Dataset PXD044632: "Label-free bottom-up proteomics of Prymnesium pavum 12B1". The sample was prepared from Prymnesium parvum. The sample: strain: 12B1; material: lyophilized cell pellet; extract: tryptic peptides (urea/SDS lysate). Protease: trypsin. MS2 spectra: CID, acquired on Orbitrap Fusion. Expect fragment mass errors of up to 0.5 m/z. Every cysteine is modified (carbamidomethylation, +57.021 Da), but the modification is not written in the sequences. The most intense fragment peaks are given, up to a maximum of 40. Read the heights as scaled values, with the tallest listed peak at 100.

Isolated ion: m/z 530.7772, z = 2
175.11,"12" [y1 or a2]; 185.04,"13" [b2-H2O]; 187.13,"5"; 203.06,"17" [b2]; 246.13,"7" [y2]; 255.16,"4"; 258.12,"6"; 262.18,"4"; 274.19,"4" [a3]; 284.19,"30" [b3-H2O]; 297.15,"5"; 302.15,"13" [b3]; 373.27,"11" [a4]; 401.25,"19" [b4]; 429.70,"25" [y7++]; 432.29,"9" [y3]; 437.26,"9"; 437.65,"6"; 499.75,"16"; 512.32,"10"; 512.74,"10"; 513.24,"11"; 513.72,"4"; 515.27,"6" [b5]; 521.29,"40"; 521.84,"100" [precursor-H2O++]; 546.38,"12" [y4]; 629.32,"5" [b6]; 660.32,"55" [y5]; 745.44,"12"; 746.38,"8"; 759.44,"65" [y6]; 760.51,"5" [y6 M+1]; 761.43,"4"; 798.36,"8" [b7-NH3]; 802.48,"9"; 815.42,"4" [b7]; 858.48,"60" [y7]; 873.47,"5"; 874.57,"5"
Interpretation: TTVVNNWAR
How sure: very high
Alternatives: nothing close
Modifications: none
Chemical formula: C46H73N15O14
Error: -5.9 ppm
Intensity explained: 74%
Bonds covered: 6 of 8
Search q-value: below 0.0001
Protein match: Uncharacterized protein (AB1Y20_012707, A0AB34ILC9)
Location: 570-578
Organism: Prymnesium parvum
Order not fixed by the main ion series: A8-R9